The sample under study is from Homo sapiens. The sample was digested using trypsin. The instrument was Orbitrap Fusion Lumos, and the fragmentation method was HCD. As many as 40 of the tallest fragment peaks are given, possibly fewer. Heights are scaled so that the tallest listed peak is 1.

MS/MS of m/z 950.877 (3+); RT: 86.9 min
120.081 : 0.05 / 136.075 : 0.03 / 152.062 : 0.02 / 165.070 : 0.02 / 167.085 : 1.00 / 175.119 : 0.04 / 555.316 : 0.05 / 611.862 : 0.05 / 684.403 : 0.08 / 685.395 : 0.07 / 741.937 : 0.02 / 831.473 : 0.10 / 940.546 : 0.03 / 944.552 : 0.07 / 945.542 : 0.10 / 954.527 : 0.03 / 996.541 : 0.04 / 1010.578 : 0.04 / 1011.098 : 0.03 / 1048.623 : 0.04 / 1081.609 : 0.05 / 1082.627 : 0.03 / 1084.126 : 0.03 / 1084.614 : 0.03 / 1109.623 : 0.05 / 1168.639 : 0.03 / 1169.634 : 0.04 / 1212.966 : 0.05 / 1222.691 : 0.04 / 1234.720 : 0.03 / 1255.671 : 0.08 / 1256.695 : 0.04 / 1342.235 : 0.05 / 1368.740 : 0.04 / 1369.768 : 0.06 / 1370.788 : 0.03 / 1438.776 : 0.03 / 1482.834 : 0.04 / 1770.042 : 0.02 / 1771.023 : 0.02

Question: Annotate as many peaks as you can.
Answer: [(120.081, "immonium F"), (175.119, "y1"), (555.316, "b10²⁺"), (611.862, "b11²⁺"), (684.403, "y6"), (685.395, "b12²⁺"), (741.937, "b13²⁺"), (831.473, "y7"), (944.552, "y8"), (945.542, "b17-NH3²⁺"), (996.541, "b9"), (1010.578, "b18²⁺"), (1081.609, "y9"), (1084.126, "b19²⁺"), (1109.623, "b10"), (1168.639, "y10"), (1169.634, "y10+i"), (1222.691, "b11"), (1255.671, "y11"), (1368.740, "y12"), (1369.768, "b12"), (1482.834, "b13"), (1770.042, "b16")]

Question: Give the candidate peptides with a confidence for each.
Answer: RAWPAPLFGLLFLLSSHLFPLEAVR
Reliability: 99%

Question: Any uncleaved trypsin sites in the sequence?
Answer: 1 in total, after R1.

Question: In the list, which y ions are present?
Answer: y1, y6, y7, y8, y9, y10, y11 and y12.

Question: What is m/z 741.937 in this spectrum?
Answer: The peak at m/z 741.937 comes from b13²⁺, that is, the first 13 residues (RAWPAPLFGLLFL), charge 2+.

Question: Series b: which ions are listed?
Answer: b9, b10, b11, b12, b13, b16, b18 and b19.